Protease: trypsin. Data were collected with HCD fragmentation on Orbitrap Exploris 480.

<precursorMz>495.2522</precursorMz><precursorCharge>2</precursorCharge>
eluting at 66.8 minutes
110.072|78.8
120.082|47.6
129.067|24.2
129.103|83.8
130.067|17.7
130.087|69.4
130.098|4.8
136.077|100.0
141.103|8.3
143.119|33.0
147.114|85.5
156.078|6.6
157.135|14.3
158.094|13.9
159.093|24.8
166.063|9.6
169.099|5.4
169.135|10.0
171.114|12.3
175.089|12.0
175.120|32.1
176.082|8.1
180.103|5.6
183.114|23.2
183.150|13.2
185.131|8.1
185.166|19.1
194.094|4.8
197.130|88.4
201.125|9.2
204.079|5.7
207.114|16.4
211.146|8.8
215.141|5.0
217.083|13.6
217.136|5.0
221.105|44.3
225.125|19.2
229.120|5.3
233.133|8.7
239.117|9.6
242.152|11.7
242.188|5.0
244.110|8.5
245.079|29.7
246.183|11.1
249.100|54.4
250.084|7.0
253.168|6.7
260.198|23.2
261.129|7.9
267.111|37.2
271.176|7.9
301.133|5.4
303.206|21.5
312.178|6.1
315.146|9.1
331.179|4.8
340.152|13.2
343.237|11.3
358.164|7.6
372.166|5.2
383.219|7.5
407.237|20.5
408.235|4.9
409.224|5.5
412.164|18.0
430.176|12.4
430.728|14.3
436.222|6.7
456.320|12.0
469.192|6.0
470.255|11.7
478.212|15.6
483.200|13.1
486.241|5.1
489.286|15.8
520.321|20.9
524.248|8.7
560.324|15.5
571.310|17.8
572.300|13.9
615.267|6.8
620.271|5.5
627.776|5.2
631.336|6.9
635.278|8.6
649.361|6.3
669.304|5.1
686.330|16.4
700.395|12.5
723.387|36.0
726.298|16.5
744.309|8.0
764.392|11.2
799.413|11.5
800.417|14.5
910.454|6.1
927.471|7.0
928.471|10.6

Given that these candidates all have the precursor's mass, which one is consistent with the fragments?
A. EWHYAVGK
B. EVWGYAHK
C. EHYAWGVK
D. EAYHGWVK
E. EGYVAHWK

The answer is C.

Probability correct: 90%
Marked peaks: {"110.072": "imm H", "129.103": "y_1-H2O", "130.087": "y_1-NH3", "136.077": "imm Y", "147.114": "y_1", "159.093": "imm W", "239.117": "a_2", "246.183": "y_2", "249.100": "b_2-H2O", "267.111": "b_2", "303.206": "y_3", "315.146": "int(AWG)", "412.164": "b_3-H2O", "430.176": "b_3", "430.728": "y_7++", "478.212": "int(YAWG)", "483.200": "b_4-H2O", "486.241": "prec-H2O++", "489.286": "y_4", "560.324": "y_5", "723.387": "y_6", "726.298": "b_6-H2O", "744.309": "b_6"}